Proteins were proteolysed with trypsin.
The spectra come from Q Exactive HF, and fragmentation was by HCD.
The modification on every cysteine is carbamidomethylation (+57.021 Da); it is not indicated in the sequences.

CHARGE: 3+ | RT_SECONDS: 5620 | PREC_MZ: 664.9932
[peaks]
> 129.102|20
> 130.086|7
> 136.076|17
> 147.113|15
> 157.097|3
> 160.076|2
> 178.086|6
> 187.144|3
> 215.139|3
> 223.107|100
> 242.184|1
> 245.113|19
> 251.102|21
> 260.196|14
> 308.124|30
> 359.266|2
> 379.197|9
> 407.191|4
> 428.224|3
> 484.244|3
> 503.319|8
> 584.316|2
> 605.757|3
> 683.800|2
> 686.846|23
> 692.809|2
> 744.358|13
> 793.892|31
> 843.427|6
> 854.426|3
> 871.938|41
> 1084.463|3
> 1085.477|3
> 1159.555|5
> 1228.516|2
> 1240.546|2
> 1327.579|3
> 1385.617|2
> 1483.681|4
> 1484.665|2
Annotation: 147.113 [y1+], 260.196 [y2+], 359.266 [y3+], 503.319 [y5+], 1159.555 [y10+], 686.846 [y12++], 744.358 [y13++], 793.892 [y14++], 843.427 [y15++], 871.938 [y16++], 251.102 [b2+], 308.124 [b3+], 407.191 [b4+], 129.102 [y1-H2O+], 130.086 [y1-NH3+], 242.184 [y2-H2O+], 215.139 [y4-NH3++], 223.107 [a2+], 379.197 [a4+], 157.097 [internal GV], 428.224 [internal VDGR], 136.076 [imm. Y]
Possible sequences:
* SYGVVDGRPWEEDGSVIK, 0.99
Modified residues: none | Formula: C88H133N23O30 | Calculated monoisotopic mass: 1991.9589 Da | Precursor error: -0.6 ppm | Explained intensity: 85% | Cleavages seen: 10 of 17 | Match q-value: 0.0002 | Observed mass: 1991.958 Da